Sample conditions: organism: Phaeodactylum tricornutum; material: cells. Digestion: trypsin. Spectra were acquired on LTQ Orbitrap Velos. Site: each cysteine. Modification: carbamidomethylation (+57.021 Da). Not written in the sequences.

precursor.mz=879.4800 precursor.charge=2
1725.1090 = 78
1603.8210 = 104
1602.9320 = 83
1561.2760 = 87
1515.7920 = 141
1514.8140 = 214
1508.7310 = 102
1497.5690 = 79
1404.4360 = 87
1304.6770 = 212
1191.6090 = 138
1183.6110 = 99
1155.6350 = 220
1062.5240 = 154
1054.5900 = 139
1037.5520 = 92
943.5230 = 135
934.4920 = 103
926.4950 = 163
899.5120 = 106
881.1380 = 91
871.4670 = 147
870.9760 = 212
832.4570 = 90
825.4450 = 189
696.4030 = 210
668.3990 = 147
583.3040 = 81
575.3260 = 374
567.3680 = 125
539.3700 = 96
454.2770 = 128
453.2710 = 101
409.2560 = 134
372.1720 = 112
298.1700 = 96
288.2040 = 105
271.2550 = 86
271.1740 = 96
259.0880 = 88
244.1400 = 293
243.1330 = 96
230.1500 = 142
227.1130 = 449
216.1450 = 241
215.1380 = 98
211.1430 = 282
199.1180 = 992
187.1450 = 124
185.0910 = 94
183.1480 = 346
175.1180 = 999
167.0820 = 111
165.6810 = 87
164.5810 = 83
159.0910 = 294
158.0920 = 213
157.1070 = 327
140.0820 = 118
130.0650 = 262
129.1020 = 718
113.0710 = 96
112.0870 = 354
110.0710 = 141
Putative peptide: RSPILEETKEWTLR
Certainty: high, 99%
Mods: none
Calculated monoisotopic mass: 1756.9472 Da
Error: -1.0 ppm
Share of listed intensity explained: 61%
Precursor neutral mass: 1756.945 Da
Annotation: 175.1180 = y1; 227.1130 = b2-NH3; 575.3260 = y4; 112.0870 = imm R-NH3; 183.1480 = int PI-CO; 157.1070 = y1-H2O; 159.0910 = imm W; 244.1400 = b2; 211.1430 = int PI; 216.1450 = a2; 1155.6350 = a10; 1514.8140 = y12; 158.0920 = y1-NH3; 1304.6770 = y10; 870.9760 = parent-NH3(2+); 696.4030 = b6; 825.4450 = b7; 926.4950 = b8; 230.1500 = int TK; 1054.5900 = b9; 1191.6090 = y9; 454.2770 = b4; 567.3680 = b5; 187.1450 = int TL-CO; 167.0820 = int SP-H2O; 288.2040 = y2; 453.2710 = int PILE; 1183.6110 = b10; 215.1380 = int TL; 271.1740 = y2-NH3; 243.1330 = int LE; 185.0910 = int SP; 1037.5520 = b9-NH3; 832.4570 = y6; 583.3040 = b10-H2O(2+)